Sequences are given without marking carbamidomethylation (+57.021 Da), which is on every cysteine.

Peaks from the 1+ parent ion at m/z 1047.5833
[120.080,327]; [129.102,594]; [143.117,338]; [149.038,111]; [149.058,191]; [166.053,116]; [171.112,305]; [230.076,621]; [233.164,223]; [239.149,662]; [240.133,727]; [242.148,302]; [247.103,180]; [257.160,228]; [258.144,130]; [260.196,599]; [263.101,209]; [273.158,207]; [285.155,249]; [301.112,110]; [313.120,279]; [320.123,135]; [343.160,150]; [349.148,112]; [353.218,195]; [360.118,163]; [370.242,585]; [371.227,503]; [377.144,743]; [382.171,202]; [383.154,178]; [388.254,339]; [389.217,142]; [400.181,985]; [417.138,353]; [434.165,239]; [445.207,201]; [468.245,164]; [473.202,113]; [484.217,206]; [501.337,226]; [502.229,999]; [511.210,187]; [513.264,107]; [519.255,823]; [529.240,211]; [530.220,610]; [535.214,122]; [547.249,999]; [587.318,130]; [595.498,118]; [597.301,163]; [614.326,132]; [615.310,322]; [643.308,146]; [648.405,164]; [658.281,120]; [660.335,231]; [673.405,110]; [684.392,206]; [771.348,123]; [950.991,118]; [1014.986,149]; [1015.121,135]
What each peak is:
y2 +KI: 260.196
y3 +Q: 388.254
y4 +I: 501.337
y5 +F: 648.405
b2 +GL: 171.112
b3 +N: 285.155
b4 +D: 400.181
b5 +F: 547.249
b6 +I: 660.335
y3-18: 370.242
b4-18: 382.171
b4-17: 383.154
b5-18: 529.240
b5-17: 530.220
b6-17: 643.308
a2: 143.117
a3: 257.160
a5: 519.255
int LND: 343.160
int NDF: 377.144
int FIQ: 389.217
imm F: 120.080
Putative peptide: GLNDFIQKI (0.99)
Molecular formula: C48H78N12O14 | Precursor mass error: -0.0 ppm | Share of listed intensity explained: 46% | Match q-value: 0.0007

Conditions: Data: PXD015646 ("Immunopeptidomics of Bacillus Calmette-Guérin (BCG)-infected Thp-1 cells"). The peptides under study were measured in the absence of a protease digestion step. What were the spectra measured on? Orbitrap Fusion Lumos.